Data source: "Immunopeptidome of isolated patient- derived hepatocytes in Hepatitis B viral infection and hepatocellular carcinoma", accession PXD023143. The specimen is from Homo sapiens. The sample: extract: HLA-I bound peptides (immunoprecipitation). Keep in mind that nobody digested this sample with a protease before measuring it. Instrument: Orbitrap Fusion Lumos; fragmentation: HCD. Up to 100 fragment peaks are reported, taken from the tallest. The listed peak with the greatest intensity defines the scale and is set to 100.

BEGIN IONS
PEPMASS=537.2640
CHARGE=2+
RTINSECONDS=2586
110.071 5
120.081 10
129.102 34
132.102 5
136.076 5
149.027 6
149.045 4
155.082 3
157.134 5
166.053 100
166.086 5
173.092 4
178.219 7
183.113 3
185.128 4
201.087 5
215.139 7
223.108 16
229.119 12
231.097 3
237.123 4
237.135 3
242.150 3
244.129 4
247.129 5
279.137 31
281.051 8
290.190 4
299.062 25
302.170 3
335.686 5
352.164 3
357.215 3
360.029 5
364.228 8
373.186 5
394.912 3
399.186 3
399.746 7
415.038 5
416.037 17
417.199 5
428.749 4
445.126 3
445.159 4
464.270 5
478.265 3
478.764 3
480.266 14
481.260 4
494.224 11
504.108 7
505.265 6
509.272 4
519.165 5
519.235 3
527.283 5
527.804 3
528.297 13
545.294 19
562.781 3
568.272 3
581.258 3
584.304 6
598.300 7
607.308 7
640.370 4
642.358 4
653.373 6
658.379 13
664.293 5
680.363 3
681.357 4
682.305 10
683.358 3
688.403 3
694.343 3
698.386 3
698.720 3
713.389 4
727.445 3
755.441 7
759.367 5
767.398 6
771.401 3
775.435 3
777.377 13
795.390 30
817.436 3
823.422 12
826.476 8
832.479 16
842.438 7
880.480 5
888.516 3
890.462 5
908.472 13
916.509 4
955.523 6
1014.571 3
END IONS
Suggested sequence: SYKDSTLIM[+15.9949] [99%]
Molecular formula: C46H76N10O17S | Theoretical neutral mass: 1072.5111 Da | Precursor mass error: +2.2 ppm | Matched intensity: 37% | Bond coverage: 6 of 8 | Order not fixed by the main ion series: S1-Y2, K3-D4
Identified fragments: 166.053 is y1 | 279.137 is y2 | 795.390 is b7 | 223.108 is a2 | 908.472 is b8 | 777.377 is b7-H2O | 823.422 is y7 | 494.224 is b4 | 682.305 is b6 | 215.139 is y2-CH4SO | 767.398 is a7 | 505.265 is precursor-CH4SO(2+) | 664.293 is b6-H2O | 417.199 is internal DSTL | 890.462 is b8-H2O | 880.480 is a8 | 136.076 is imm(Y) | 581.258 is b5 | 302.170 is internal STL